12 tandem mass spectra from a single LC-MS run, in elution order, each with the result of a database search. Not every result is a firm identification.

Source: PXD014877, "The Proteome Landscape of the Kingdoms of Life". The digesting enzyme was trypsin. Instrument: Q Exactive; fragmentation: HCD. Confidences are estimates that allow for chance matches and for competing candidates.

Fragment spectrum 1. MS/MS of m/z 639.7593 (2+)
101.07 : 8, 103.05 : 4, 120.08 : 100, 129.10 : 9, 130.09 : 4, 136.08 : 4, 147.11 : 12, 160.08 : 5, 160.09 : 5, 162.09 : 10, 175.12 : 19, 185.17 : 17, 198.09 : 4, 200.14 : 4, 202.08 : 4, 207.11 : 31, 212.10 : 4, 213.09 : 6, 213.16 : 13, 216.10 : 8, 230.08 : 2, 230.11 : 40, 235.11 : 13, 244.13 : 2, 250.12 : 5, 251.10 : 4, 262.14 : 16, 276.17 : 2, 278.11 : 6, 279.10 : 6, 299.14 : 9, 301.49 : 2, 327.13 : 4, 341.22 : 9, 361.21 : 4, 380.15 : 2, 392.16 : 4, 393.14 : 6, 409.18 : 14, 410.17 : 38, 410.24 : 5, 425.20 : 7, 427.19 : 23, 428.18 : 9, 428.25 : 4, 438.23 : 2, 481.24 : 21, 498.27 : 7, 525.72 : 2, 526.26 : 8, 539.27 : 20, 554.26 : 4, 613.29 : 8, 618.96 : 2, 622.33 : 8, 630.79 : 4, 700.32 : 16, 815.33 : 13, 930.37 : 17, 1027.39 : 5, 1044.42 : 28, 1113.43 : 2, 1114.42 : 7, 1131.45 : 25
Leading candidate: FSNDDSSTYDK
How sure: 0.99
Molecular formula: C53H75N13O24 | Explained intensity: 48% | Cleavages seen: 10 of 10 | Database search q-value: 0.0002
Fragment annotation: y1+ (147.11), y2+ (262.14), y3+ (425.20), y4+ (526.26), y5+ (613.29), y6+ (700.32), y7+ (815.33), y8+ (930.37), y9+ (1044.42), y10+ (1131.45), b2+ (235.11), y1-H2O+ (129.10), y1-NH3+ (130.09), y2-H2O+ (244.13), y9-NH3+ (1027.39), y10-H2O+ (1113.43), a2+ (207.11), internal-SN (202.08), internal-ND (230.08), internal-YD-CO (251.10), internal-YD (279.10), internal-TYD (380.15), immonium F (120.08), immonium Y (136.08)

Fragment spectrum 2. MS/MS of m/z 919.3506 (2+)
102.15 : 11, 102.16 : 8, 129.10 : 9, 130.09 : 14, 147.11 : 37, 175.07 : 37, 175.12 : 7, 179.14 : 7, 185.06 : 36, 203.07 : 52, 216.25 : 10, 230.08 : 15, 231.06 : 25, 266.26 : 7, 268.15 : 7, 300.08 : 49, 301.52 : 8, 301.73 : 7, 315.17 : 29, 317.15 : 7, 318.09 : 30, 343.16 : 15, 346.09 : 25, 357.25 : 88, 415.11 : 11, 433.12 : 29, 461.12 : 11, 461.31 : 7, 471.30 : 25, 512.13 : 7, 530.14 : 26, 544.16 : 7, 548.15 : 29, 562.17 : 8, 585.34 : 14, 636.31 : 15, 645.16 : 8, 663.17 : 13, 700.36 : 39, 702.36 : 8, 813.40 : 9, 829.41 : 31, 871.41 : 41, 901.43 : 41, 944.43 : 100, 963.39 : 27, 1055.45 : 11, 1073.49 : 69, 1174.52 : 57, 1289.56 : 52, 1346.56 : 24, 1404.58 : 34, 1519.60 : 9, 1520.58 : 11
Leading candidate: DSDDDDTEDEDNNPIK at M+1
How sure: 0.99
Molecular formula: C70H105N19O39 | Explained intensity: 75% | Cleavages seen: 13 of 15 | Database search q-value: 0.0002
Fragment annotation: y1+ (147.11), y3+ (357.25), y4+ (471.30), y5+ (585.34), y6+ (700.36), y7+ (829.41), y8+ (944.43), y9+ (1073.49), y10+ (1174.52), y11+ (1289.56), y12+ (1404.58), y13+ (1519.60), b2+ (203.07), b3+ (318.09), b4+ (433.12), b5+ (548.15), b6+ (663.17), y1-H2O+ (129.10), y1-NH3+ (130.09), y9-H2O+ (1055.45), b2-H2O+ (185.06), b3-H2O+ (300.08), b4-H2O+ (415.11), b5-H2O+ (530.14), b6-H2O+ (645.16), a2+ (175.07), internal-DN (230.08), internal-DD (231.06), internal-DDD (346.09), internal-DDDD (461.12)

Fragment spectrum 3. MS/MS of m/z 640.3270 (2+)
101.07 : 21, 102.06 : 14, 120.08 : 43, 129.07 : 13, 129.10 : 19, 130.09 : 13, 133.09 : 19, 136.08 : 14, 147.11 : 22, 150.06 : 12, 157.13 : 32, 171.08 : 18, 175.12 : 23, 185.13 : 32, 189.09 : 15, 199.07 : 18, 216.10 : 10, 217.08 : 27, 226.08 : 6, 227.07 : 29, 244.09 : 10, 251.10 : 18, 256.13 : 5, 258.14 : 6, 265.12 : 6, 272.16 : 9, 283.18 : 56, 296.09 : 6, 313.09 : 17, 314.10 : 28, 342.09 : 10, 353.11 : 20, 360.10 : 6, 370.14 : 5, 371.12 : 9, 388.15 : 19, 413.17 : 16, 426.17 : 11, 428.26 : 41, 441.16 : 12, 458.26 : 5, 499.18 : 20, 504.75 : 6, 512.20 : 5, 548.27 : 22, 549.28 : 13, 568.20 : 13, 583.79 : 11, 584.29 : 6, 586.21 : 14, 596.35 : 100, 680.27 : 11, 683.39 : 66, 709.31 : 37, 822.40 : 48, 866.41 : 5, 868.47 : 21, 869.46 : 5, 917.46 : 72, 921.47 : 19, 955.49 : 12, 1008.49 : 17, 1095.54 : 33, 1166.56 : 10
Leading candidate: LASSVLC(+57.02)C(+57.02)GK(+57.02)K
How sure: 0.75
Fragment annotation: y1+ (147.11), y4+ (549.28), y5+ (709.31), y6+ (822.40), y7+ (921.47), y8+ (1008.49), y8++ (504.75), y9+ (1095.54), y9++ (548.27), y10+ (1166.56), y10++ (583.79), b2+ (185.13), b3+ (272.16), b5+ (458.26), y1-H2O+ (129.10), y1-NH3+ (130.09), a2+ (157.13)

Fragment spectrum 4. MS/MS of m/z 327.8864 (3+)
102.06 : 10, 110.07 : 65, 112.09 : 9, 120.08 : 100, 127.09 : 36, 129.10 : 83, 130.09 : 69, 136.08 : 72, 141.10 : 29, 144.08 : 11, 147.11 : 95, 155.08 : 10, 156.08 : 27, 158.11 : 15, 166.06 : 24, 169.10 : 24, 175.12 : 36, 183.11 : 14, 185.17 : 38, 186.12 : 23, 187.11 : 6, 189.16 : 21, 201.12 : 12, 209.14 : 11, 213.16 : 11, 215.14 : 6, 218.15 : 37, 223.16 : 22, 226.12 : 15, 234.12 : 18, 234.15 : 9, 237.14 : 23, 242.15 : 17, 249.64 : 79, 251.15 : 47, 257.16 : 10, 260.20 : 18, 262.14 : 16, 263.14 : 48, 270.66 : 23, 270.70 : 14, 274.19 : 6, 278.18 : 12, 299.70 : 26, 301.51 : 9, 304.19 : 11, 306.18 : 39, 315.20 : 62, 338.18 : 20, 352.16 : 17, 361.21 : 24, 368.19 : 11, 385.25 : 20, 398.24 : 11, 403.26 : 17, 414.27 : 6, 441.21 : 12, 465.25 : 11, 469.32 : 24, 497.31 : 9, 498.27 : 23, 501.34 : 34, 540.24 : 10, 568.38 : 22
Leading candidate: VIK(+57.02)AVVPAK
How sure: 0.70
Fragment annotation: y1+ (147.11), y2+ (218.15), y3+ (315.20), y3++ (158.11), y4+ (414.27), y7++ (385.25), b2+ (213.16), b4+ (469.32), b5+ (568.38), y1-H2O+ (129.10), y1-NH3+ (130.09), y2-NH3+ (201.12), a2+ (185.17)

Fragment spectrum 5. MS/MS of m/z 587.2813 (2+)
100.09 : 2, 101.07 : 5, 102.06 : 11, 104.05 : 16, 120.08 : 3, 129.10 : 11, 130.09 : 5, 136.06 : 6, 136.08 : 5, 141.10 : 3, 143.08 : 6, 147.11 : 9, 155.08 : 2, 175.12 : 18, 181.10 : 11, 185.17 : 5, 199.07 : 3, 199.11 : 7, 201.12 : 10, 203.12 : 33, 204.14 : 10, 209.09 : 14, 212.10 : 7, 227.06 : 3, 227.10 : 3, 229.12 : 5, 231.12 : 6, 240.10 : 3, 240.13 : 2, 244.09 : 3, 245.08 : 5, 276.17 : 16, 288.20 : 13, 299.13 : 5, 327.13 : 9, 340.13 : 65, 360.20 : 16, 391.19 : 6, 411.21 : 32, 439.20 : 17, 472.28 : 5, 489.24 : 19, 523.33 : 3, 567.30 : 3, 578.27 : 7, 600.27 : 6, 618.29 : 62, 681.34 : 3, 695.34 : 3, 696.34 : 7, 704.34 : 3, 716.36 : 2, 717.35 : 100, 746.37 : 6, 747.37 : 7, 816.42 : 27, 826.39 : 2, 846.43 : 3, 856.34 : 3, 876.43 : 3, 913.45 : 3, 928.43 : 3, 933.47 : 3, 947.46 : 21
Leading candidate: Q(+0.98)PMVVEEGQR
How sure: 0.99
Molecular formula: C48H80N14O18S | Explained intensity: 66% | Cleavages seen: 7 of 9 | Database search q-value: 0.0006 | Species: Gallus gallus
Fragment annotation: y1+ (175.12), y3+ (360.20), y4+ (489.24), y5+ (618.29), y6+ (717.35), y7+ (816.42), y8+ (947.46), b2+ (227.10), y5-H2O+ (600.27), b2-H2O+ (209.09), b3-H2O+ (340.13), b4-H2O+ (439.20), a1+ (102.06), a2+ (199.11), prec-H2O++ (578.27), internal-VE-CO (201.12), internal-MV-CO (203.12), internal-VE (229.12), internal-MV (231.12), immonium Q (101.07), immonium M (104.05)

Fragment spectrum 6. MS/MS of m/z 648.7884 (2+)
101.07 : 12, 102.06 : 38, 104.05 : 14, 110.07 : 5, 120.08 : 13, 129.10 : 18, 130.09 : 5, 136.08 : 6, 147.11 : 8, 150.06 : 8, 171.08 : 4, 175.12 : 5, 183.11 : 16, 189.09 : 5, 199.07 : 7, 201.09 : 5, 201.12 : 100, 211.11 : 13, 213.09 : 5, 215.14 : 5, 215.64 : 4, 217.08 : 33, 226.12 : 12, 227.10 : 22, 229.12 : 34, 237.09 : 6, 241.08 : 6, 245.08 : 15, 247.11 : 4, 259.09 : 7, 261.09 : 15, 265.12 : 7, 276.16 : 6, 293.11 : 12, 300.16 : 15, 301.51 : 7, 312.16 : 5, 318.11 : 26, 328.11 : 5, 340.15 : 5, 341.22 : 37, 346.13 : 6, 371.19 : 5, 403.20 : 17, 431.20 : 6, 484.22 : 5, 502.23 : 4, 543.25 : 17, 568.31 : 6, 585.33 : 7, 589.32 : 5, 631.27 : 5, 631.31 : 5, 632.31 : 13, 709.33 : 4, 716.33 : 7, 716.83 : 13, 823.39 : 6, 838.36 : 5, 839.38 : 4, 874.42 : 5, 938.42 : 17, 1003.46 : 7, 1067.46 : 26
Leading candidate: DLEDSM(+15.99)ALEEK at M+1
How sure: 0.99
Molecular formula: C52H86N12O24S | Explained intensity: 40% | Cleavages seen: 6 of 10 | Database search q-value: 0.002 | Species: Gallus gallus
Fragment annotation: y1+ (147.11), y2+ (276.16), y5+ (589.32), y7+ (823.39), y8+ (938.42), y9+ (1067.46), b2+ (229.12), y1-H2O+ (129.10), y1-NH3+ (130.09), y8-CH4SO+ (874.42), y9-CH4SO+ (1003.46), b2-H2O+ (211.11), b3-H2O+ (340.15), a2+ (201.12), immonium E (102.06), immonium M (104.05)

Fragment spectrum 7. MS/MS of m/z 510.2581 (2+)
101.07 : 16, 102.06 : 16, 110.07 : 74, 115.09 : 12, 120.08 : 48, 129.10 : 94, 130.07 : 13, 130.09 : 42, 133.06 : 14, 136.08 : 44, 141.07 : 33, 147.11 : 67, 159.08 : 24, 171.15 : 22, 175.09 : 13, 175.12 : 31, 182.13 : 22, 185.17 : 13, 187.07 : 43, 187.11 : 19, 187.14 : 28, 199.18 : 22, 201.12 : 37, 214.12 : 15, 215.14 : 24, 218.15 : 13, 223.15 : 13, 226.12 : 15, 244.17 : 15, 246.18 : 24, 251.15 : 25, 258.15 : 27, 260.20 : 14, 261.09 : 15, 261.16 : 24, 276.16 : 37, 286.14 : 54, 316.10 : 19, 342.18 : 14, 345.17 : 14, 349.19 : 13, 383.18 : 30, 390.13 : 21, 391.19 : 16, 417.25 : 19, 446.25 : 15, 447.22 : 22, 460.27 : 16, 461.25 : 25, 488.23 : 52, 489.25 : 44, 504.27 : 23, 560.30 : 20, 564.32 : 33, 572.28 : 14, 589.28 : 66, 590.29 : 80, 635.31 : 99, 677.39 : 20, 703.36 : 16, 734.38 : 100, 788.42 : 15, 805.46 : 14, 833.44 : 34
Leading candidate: ADVVMEEVK
How sure: 0.99
Molecular formula: C43H74N10O16S | Explained intensity: 35% | Cleavages seen: 6 of 8 | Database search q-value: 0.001
Fragment annotation: y1+ (147.11), y2+ (246.18), y4+ (504.27), y5+ (635.31), y6+ (734.38), y7+ (833.44), b2+ (187.07), b3+ (286.14), y1-H2O+ (129.10), y1-NH3+ (130.09), a2+ (159.08), a3+ (258.15), internal-MEE (390.13), immonium E (102.06)

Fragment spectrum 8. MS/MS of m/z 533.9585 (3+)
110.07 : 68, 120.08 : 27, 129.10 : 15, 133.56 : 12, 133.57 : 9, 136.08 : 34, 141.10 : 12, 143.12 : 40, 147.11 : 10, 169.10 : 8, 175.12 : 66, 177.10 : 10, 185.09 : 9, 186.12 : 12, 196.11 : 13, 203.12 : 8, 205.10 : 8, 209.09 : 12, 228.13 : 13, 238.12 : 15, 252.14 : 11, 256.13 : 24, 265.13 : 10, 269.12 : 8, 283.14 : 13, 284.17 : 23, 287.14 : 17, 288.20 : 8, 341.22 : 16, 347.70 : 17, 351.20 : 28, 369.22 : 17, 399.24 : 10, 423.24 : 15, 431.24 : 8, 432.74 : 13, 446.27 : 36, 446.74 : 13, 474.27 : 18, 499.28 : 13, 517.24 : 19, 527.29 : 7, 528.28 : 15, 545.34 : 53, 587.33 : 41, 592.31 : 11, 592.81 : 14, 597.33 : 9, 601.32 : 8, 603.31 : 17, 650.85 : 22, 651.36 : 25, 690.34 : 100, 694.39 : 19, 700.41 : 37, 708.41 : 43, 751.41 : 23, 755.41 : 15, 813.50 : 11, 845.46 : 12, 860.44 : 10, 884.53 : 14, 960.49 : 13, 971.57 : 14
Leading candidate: NK(+57.02)VQIDHYVSIAR
How sure: 0.65
Lower-ranked matches: (+57.02)-NKVQIDHYVSIAR, probability 0.05
Same sequence; the site is what is uncertain.
Fragment annotation for the leading candidate: y1+ (175.12), y4+ (446.27), y5+ (545.34), y6+ (708.41), y7+ (845.46), y7++ (423.24), y8+ (960.49), y10++ (601.32), y11++ (650.85), b3+ (399.24), b4+ (527.29), b6+ (755.41), b7++ (446.74), y10-H2O++ (592.31), y10-NH3++ (592.81), b2-NH3+ (283.14), prec-NH3+++ (528.28), internal-VQI (341.22), immonium H (110.07), immonium Y (136.08), y11++ iso1 (651.36)

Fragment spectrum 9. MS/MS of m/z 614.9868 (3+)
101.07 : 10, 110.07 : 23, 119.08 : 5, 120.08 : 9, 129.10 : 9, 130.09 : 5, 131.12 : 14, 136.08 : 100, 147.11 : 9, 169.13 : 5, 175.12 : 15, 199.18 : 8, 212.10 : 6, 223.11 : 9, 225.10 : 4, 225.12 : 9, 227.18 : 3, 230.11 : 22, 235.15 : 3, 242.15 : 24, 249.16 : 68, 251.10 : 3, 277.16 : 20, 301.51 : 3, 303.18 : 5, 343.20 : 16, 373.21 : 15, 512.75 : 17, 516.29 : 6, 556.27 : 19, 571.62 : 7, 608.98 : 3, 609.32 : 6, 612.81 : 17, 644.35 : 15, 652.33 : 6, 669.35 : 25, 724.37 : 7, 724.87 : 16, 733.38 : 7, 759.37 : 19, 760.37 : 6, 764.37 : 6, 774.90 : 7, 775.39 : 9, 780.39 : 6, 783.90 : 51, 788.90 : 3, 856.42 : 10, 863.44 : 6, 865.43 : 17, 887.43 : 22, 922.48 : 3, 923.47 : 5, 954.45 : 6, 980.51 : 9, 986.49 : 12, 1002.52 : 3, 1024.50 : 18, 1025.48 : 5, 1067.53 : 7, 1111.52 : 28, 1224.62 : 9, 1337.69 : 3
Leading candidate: LYTQLLSHQDQNVQR
How sure: 0.99
Molecular formula: C79H127N25O26 | Explained intensity: 78% | Cleavages seen: 13 of 14 | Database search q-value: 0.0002 | Species: Gallus gallus
Fragment annotation: y1+ (175.12), y2+ (303.18), y4+ (516.29), y5+ (644.35), y6+ (759.37), y7+ (887.43), y8+ (1024.50), y8++ (512.75), y9+ (1111.52), y9++ (556.27), y10+ (1224.62), y10++ (612.81), y11+ (1337.69), y11++ (669.35), y12++ (733.38), y13++ (783.90), y14++ (865.43), b2+ (277.16), y12-H2O++ (724.37), y12-NH3++ (724.87), y13-H2O++ (774.90), y13-NH3++ (775.39), y14-H2O++ (856.42), a2+ (249.16), prec-H2O+++ (608.98), prec-NH3+++ (609.32), internal-LL-CO (199.18), internal-TQ-H2O (212.10), internal-SH (225.10), internal-LL (227.18), internal-TQ (230.11), internal-QL (242.15), internal-TQL (343.20), immonium Q (101.07), immonium H (110.07), immonium Y (136.08)

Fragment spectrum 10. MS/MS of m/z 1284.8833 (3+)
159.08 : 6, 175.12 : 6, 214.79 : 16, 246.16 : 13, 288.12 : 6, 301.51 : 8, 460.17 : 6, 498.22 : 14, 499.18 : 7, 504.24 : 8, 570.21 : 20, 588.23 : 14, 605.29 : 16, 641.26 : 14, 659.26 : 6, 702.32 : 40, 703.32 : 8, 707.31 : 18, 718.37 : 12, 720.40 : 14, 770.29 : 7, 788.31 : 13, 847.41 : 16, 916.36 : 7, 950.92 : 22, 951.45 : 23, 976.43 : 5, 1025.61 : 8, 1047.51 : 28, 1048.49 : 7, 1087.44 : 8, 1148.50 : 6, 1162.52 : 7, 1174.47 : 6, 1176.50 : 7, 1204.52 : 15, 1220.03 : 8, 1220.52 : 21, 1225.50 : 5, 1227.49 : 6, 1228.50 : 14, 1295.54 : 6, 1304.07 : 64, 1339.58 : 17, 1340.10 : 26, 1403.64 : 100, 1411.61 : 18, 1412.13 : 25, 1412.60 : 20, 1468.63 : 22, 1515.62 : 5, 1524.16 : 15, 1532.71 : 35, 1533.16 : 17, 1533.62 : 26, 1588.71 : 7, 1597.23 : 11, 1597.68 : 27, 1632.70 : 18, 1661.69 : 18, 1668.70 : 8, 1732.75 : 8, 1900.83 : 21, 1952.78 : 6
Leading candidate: SAEGN(+0.98)GAAEQNGSAPASGHGEAPAAEEPGSDAEELTEEAR at M+1
How sure: 0.90
Molecular formula: C153H235N47O70 | Explained intensity: 65% | Cleavages seen: 25 of 39 | Species: Gallus gallus
Fragment annotation: y1+ (175.12), y2+ (246.16), y4+ (504.24), y5+ (605.29), y6+ (718.37), y7+ (847.41), y9+ (1047.51), y10+ (1162.52), y13+ (1403.64), y13++ (702.32), y15+ (1661.69), y16+ (1732.75), y18+ (1900.83), y18++ (950.92), y23++ (1176.50), y24++ (1220.03), y26++ (1304.07), y27++ (1339.58), y29++ (1411.61), y30++ (1468.63), y33++ (1632.70), b2+ (159.08), b3+ (288.12), b5+ (460.17), b7+ (588.23), b8+ (659.26), b9+ (788.31), b10+ (916.36), b12+ (1087.44), b13+ (1174.47), y14-NH3+ (1515.62), y26-NH3++ (1295.54), y31-NH3++ (1524.16), y32-NH3++ (1588.71), b6-H2O+ (499.18), b7-H2O+ (570.21), b8-H2O+ (641.26), b9-H2O+ (770.29), b14-H2O+ (1227.49), internal-PAAEE (498.22), b14-H2O+ iso1 (1228.50)

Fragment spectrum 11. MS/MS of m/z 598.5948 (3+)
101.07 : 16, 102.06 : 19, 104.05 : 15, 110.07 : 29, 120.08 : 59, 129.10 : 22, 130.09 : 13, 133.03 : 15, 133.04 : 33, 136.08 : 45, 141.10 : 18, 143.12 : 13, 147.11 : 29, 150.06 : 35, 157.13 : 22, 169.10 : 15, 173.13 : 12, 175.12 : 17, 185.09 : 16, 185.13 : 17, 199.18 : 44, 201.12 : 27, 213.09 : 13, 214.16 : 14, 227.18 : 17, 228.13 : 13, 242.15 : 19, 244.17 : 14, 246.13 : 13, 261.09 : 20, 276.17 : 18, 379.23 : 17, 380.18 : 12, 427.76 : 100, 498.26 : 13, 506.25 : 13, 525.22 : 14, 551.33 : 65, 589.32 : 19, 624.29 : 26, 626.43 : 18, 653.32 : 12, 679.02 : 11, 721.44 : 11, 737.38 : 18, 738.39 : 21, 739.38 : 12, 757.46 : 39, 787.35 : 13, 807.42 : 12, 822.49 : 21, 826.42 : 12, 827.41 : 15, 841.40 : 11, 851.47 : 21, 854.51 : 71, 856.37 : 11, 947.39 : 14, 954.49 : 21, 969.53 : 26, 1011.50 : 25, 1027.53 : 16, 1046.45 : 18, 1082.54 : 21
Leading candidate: SWHNVYC(+57.02)VINNQEM
How sure: 0.90
Molecular formula: C77H112N22O24S2 | Explained intensity: 22% | Cleavages seen: 6 of 13 | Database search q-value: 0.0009
Fragment annotation: y1+ (150.06), b4+ (525.22), b5+ (624.29), b6+ (787.35), b7+ (947.39), b8+ (1046.45), y2-H2O+ (261.09), a2+ (246.13), immonium Q (101.07), immonium E (102.06), immonium M (104.05), immonium H (110.07), immonium C(cam) (133.04), immonium Y (136.08)

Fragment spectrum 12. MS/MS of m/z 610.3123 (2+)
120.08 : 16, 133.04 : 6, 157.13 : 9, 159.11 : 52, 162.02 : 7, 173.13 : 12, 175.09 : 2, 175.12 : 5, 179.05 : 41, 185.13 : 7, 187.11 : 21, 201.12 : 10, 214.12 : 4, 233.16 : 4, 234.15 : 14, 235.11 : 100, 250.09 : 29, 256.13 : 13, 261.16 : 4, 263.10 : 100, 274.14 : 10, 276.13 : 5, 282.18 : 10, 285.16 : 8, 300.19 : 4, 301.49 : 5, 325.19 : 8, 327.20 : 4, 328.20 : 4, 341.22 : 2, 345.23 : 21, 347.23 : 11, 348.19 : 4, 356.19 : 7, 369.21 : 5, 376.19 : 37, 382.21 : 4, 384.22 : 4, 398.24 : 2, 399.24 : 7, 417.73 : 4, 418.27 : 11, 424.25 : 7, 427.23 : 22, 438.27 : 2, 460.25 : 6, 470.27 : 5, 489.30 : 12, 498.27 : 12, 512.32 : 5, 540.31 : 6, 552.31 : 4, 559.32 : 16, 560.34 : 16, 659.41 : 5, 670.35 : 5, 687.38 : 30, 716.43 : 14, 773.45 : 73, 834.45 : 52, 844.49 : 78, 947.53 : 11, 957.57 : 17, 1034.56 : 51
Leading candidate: ISVVGVGAVGMAC(+57.02)
How sure: 0.55
Fragment annotation: y1+ (179.05), y2+ (250.09), b2+ (201.12), b3+ (300.19), b3-H2O+ (282.18), b5-H2O+ (438.27), a2+ (173.13), immonium C(cam) (133.04)